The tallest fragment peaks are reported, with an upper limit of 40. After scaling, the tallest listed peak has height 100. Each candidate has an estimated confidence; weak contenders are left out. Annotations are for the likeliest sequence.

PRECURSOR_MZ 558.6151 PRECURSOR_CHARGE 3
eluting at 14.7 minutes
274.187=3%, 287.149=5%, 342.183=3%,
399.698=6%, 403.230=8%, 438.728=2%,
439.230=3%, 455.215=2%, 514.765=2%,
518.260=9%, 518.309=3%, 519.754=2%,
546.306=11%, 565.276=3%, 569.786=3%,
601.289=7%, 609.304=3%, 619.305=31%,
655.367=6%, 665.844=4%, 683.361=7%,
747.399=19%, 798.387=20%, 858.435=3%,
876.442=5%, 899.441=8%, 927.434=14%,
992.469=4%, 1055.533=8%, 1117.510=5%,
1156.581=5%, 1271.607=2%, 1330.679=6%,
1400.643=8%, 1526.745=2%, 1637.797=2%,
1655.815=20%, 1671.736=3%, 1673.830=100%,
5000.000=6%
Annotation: 274.187: y2 | 403.230: y3 | 518.260: y4 | 619.305: y5 | 747.399: y6 | 876.442: y7 | 438.728: y7(2+) | 1526.745: y12 | 546.306: b4 | 683.361: b5 | 342.183: b5(2+) | 798.387: b6 | 399.698: b6(2+) | 927.434: b7 | 1055.533: b8 | 1156.581: b9 | 1271.607: b10 | 1400.643: b11 | 601.289: y5-H2O | 858.435: y7-H2O | 287.149: b2-NH3 | 455.215: b7-H2O(2+) | 519.754: b8-NH3(2+) | 569.786: b9-H2O(2+) | 518.309: a4 | 655.367: a5 | 899.441: a7 | 1673.830: prec
Rank 1: FRIEHDEKTDEVR
Chance of being right: 0.99
Modifications: none | Elemental formula: C71H112N22O25 | Theoretical neutral mass: 1672.8169 Da | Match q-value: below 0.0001 | Observed mass: 1672.823 Da

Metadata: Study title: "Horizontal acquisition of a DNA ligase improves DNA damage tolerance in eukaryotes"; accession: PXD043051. The sample was prepared from Adineta vaga. The sample: material: whole animal soluble protein extract. Digestion enzyme: trypsin. Spectrometer: timsTOF Pro.